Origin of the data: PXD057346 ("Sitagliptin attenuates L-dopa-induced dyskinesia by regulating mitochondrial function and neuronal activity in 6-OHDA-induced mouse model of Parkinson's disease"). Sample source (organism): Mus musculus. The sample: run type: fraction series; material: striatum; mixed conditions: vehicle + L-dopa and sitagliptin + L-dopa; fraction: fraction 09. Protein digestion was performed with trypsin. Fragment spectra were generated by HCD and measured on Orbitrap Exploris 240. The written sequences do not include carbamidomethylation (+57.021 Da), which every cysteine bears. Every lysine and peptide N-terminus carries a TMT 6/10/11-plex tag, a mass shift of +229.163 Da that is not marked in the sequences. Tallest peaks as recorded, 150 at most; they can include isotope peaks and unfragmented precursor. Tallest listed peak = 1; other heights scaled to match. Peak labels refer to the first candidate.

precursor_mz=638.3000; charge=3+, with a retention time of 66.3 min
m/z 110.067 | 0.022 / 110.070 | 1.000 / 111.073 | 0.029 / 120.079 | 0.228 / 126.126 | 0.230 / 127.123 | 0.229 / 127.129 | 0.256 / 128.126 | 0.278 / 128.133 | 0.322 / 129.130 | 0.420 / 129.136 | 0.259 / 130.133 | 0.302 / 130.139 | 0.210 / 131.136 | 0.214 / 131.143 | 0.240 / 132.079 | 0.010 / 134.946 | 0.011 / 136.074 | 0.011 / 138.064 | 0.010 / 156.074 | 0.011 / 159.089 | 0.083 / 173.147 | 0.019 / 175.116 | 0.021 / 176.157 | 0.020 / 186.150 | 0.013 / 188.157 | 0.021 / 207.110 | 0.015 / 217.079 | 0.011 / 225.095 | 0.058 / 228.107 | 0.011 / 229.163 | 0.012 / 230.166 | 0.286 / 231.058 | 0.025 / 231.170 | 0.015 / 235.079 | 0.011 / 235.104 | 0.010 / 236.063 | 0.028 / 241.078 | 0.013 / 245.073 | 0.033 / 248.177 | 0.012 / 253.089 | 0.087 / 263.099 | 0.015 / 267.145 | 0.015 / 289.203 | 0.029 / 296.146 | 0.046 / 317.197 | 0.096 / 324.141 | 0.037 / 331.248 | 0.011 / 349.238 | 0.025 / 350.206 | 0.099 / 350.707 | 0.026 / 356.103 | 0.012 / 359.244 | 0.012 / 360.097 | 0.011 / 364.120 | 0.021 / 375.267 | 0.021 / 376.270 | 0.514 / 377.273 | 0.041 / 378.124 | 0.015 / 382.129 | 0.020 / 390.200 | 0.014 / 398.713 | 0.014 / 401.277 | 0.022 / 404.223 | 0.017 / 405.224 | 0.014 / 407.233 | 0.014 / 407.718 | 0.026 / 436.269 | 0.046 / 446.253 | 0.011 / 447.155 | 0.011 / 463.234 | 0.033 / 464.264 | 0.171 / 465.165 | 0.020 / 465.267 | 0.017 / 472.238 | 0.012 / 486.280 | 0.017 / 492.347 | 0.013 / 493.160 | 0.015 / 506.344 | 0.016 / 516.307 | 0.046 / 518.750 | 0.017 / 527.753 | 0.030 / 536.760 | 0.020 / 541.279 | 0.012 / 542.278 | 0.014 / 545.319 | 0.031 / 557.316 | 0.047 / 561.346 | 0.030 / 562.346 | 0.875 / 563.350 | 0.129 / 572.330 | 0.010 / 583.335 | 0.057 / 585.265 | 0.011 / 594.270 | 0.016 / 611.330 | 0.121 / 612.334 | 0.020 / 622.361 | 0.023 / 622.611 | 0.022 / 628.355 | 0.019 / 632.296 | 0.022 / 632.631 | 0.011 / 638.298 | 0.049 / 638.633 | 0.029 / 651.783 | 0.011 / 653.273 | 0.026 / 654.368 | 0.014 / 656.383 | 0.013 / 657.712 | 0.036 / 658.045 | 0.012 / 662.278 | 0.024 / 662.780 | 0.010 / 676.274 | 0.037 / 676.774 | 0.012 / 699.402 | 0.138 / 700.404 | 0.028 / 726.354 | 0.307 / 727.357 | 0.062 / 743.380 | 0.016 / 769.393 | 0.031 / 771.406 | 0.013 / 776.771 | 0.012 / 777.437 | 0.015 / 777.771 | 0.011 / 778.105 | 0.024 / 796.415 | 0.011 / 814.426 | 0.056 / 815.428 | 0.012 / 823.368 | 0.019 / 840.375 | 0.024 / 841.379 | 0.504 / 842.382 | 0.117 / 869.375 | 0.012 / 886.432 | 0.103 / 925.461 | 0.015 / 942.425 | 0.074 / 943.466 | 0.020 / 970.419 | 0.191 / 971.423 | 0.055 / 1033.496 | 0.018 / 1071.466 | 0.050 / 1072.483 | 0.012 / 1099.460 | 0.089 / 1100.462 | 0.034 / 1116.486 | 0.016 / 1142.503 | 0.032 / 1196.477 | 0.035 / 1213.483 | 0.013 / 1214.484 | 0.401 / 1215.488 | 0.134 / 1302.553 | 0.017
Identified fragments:
* 376.270 = y1+ +K
* 562.346 = y2+ +W
* 699.402 = y3+ +H
* 350.206 = y3++
* 814.426 = y4+ +D
* 407.718 = y4++
* 943.466 = y5+ +E
* 472.238 = y5++
* 536.760 = y6++ +E
* 594.270 = y7++ +D
* 1302.553 = y8+ +D
* 651.783 = y8++
* 317.197 = b1+ +S
* 464.264 = b2+ +F
* 611.330 = b3+ +F
* 726.354 = b4+ +D
* 841.379 = b5+ +D
* 970.419 = b6+ +E
* 1099.460 = b7+ +E
* 1214.484 = b8+ +D
* 676.274 = b9++ +H
* 359.244 = y1-NH3+
* 545.319 = y2-NH3+
* 796.415 = y4-H2O+
* 398.713 = y4-H2O++
* 925.461 = y5-H2O+
* 463.234 = y5-H2O++
* 527.753 = y6-H2O++
* 585.265 = y7-H2O++
* 446.253 = b2-H2O+
* 823.368 = b5-H2O+
* 1196.477 = b8-H2O+
* 289.203 = a1+
* 436.269 = a2+
* 583.335 = a3+
* 942.425 = a6+
* 1071.466 = a7+
* 632.296 = precursor-H2O+++
* 638.298 = precursor+++
* 217.079 = int. DE-CO
* 225.095 = int. DH-CO
* 231.058 = int. DD
* 235.104 = int. FD-CO
* 245.073 = int. DE
* 253.089 = int. DH
* 263.099 = int. FD
* 296.146 = int. HW-CO
* 324.141 = int. HW
* 360.097 = int. DDE
* 364.120 = int. EDH-H2O
* 378.124 = int. FDD
* 382.129 = int. EDH
* 110.070 = Imm-H
* 120.079 = Imm-F
* 159.089 = Imm-W
* 230.166 = tag ion
* 126.126 = reporter ion
* 127.123 = reporter ion
* 127.129 = reporter ion
* 128.126 = reporter ion
* 128.133 = reporter ion
* 129.130 = reporter ion
* 129.136 = reporter ion
* 130.133 = reporter ion
* 130.139 = reporter ion
* 131.136 = reporter ion
* 131.143 = reporter ion
* 111.073 = Imm-H isotope
* 231.170 = tag ion isotope
* 350.707 = y3++ isotope
* 377.273 = y1+ isotope
* 465.267 = b2+ isotope
* 563.350 = y2+ isotope
* 612.334 = b3+ isotope
* 632.631 = precursor-H2O+++ isotope
* 638.633 = precursor+++ isotope
* 676.774 = b9++ isotope
* 700.404 = y3+ isotope
* 727.357 = b4+ isotope
* 815.428 = y4+ isotope
* 842.382 = b5+ isotope
* 971.423 = b6+ isotope
* 1100.462 = b7+ isotope
* 1215.488 = b8+ isotope
Proposed peptides:
1) SFFDDEEDHWK, 99%
Modifications: only the fixed ones
Elemental formula: C82[13C]8H123N17[15N]2O27
Calculated monoisotopic mass: 1911.9045 Da
Share of listed intensity explained: 89%
Backbone bonds with an ion: 10 of 10
From protein: Kinesin-like protein KIF3B (Kif3b, Q61771)
Organism: Mus musculus
Measured neutral mass: 1911.878 Da